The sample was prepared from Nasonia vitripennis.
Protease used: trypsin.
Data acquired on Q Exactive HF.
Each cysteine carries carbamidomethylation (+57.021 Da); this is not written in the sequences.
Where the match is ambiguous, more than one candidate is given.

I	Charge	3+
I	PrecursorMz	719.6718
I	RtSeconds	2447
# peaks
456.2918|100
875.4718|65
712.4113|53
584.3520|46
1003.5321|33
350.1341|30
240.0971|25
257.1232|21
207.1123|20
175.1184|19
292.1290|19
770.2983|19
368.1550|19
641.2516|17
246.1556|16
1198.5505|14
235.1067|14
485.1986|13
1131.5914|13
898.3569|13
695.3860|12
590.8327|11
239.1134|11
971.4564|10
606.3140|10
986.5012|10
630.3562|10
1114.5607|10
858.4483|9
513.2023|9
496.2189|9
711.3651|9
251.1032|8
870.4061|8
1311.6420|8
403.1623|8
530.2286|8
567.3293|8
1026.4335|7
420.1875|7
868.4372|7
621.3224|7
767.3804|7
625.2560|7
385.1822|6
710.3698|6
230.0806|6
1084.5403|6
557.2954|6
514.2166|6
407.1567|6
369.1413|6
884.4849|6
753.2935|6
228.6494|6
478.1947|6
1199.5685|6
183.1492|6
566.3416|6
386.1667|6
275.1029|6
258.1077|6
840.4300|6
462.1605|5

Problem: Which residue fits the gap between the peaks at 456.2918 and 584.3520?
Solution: Observed difference: 128.0602. Matching residue: glutamine (Q). Residue mass: 128.0586.

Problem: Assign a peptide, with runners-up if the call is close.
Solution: YADYQEQQQQYQQPIAR - confident

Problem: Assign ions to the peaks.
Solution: 175.1184: y1 | 207.1123: a2 | 228.6494: y4^2 | 235.1067: b2 | 240.0971: int QE-18 | 246.1556: y2 | 257.1232: int QQ | 258.1077: int QE | 292.1290: int YQ | 350.1341: b3 | 368.1550: int QEQ-18 | 385.1822: int QQQ | 386.1667: int QEQ | 407.1567: int DYQ | 420.1875: int QQY | 456.2918: y4 | 478.1947: int ADYQ | 485.1986: a4 | 513.2023: b4 | 567.3293: y5-17 | 584.3520: y5 | 641.2516: b5 | 695.3860: y6-17 | 712.4113: y6 | 770.2983: b6 | 858.4483: y7-17 | 875.4718: y7 | 898.3569: b7 | 986.5012: y8-17 | 1003.5321: y8 | 1114.5607: y9-17 | 1131.5914: y9

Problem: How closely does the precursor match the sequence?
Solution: The expected m/z is 719.6714, making the error +0.6 ppm.

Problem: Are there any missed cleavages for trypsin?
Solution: No.